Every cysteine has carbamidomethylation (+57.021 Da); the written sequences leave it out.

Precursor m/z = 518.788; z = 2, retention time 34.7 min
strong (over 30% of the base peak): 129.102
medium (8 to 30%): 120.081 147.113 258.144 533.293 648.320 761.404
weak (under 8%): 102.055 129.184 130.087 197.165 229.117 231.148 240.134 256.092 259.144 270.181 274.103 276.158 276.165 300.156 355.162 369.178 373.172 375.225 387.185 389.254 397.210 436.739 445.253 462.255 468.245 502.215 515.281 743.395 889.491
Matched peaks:
| m/z | ion |
|---|---|
| 147.11 | y1 +K |
| 276.16 | y2 +E |
| 375.23 | y3 +V |
| 462.26 | y4 +S |
| 533.29 | y5 +A |
| 648.32 | y6 +D |
| 889.49 | y8 +KI |
| 445.25 | y8++ |
| 389.25 | b3 +FKI |
| 129.10 | y1-H2O |
| 130.09 | y1-NH3 |
| 258.14 | y2-H2O |
| 515.28 | y5-H2O |
| 436.74 | y8-NH3++ |
| 259.14 | b2-NH3 |
| 229.12 | int(ID) |
| 256.09 | int(DAS-H2O) |
| 274.10 | int(DAS) |
| 300.16 | int(IDA) |
| 373.17 | int(DASV) |
| 387.19 | int(IDAS) |
| 102.06 | imm. E |
| 120.08 | imm. F |
Rank 1: FKIDASVEK
How sure: 0.99
Modifications: none | Chemical formula: C47H77N11O15 | Explained intensity: 77% | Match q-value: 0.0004 | Protein match: Cubilin (CUBN, O60494) | Protein positions: 798-806 | Taxon: Homo sapiens | Residues whose order the peaks leave open: K2-I3

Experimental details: Sample from Homo sapiens. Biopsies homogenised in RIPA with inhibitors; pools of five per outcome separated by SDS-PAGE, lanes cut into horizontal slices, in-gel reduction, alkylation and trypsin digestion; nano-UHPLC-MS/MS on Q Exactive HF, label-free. Conditions of this sample: run type: fraction series; material: kidney cortex biopsy, pooled; fraction: gel slice 01. The protein sample was treated with trypsin for digestion. What were the spectra measured on? Q Exactive HF.